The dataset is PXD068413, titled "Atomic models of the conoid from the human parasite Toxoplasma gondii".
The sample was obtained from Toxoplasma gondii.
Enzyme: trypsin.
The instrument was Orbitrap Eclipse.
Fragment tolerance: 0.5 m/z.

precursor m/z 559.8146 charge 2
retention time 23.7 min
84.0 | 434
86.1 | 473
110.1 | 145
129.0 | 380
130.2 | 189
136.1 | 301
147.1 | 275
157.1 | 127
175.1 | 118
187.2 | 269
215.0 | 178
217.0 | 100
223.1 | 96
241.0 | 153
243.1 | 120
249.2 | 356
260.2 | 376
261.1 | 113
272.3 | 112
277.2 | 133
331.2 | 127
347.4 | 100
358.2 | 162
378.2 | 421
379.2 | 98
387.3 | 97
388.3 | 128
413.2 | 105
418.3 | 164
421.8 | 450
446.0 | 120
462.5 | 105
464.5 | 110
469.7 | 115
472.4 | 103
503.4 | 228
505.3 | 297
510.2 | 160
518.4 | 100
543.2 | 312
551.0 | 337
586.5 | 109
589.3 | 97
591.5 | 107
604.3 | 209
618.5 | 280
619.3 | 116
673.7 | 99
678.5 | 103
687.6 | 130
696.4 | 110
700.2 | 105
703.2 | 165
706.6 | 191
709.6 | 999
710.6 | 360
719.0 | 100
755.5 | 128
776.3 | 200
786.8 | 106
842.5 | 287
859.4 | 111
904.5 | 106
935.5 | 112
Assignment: LYSHLSTGLK 0.99
Modifications: none | Chemical formula: C51H83N13O15 | Error: +1.3 ppm | Intensity explained: 37% | Bonds covered: 8 of 9 | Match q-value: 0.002 | From protein: Uncharacterized protein (TGME49_312420, S8EY22) | Protein positions: 455-464 | Organism: Toxoplasma gondii | Order taken from the database: T7-G8
Annotated peaks: 110.1 is imm. H | 129.0 is y(1)-H2O | 136.1 is imm. Y | 147.1 is y(1) | 249.2 is a(2) | 260.2 is y(2) | 277.2 is b(2) | 378.2 is y(7)²⁺ | 418.3 is y(4) | 421.8 is y(8)²⁺ | 503.4 is y(9)²⁺ | 505.3 is y(5) | 551.0 is p-H2O²⁺ | 618.5 is y(6) | 755.5 is y(7) | 842.5 is y(8) | 859.4 is b(8)